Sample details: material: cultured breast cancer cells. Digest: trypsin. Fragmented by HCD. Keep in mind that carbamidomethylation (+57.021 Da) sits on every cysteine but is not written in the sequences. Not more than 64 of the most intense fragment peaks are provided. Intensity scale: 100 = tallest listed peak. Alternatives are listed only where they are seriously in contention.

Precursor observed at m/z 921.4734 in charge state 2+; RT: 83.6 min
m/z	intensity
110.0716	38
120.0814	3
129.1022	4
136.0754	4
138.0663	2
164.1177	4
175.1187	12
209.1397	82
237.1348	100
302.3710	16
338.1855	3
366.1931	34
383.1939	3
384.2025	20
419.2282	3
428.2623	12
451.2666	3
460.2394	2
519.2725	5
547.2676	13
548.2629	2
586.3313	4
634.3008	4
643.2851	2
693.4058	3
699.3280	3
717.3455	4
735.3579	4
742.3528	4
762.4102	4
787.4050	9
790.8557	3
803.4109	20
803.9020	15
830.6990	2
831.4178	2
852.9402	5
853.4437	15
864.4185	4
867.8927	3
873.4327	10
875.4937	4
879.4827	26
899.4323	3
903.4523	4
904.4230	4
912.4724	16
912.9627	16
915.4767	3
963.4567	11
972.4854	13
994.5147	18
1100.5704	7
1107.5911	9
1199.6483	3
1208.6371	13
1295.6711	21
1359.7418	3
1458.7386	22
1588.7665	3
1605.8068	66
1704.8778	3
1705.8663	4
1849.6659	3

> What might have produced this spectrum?
HVFYSTIDWNKLYR
ID confidence: 99%

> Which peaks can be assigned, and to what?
[(237.1348, "b2"), (209.1397, "a2"), (1605.8068, "y12"), (110.0716, "immonium H"), (366.1931, "b3-H2O"), (879.4827, "y6"), (1458.7386, "y11"), (1295.6711, "y10"), (803.4109, "y12++"), (384.2025, "b3"), (994.5147, "y7"), (912.9627, "parent-NH3++"), (912.4724, "parent-H2O++"), (1208.6371, "y9"), (547.2676, "b4"), (175.1187, "y1"), (963.4567, "b8"), (1107.5911, "y8"), (519.2725, "a4"), (852.9402, "y13++"), (634.3008, "b5"), (136.0754, "immonium Y"), (717.3455, "b6-H2O"), (693.4058, "y5"), (1588.7665, "y12-NH3"), (1704.8778, "y13"), (338.1855, "y2"), (120.0814, "immonium F"), (451.2666, "y3")]

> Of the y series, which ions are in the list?
y1, y2, y3, y5, y6, y7, y8, y9, y10, y11, y12 and y13.

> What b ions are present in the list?
b2, b3, b4, b5 and b8.

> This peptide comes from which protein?
Ribosomal protein S6 kinase alpha-1 (RPS6KA1, Q15418), residues 318 to 331.